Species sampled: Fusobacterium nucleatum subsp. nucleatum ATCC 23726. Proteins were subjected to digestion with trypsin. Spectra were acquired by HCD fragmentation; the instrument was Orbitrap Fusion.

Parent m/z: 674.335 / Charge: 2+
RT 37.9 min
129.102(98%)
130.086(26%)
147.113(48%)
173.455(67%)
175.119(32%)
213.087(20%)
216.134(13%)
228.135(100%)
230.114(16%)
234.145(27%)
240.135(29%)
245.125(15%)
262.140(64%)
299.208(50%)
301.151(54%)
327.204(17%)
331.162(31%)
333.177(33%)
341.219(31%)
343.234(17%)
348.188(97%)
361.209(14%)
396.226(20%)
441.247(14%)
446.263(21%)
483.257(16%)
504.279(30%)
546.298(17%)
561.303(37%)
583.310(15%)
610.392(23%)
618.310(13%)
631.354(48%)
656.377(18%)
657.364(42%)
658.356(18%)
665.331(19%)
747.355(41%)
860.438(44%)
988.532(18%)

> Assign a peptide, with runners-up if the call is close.
ETEKIEEQVDK, probability 99%

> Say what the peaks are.
129.102: y1-H2O, 130.086: y1-NH3, 147.113: y1, 213.087: b2-H2O, 262.140: y2, 361.209: y3, 583.310: b5-H2O, 618.310: y5, 665.331: parent-H2O^2, 747.355: y6, 860.438: y7, 988.532: y8

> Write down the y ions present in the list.
y1, y2, y3, y5, y6, y7 and y8.

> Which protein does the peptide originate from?
Signal recognition particle receptor FtsY (ftsY, D5RCM6), residues 12 to 22.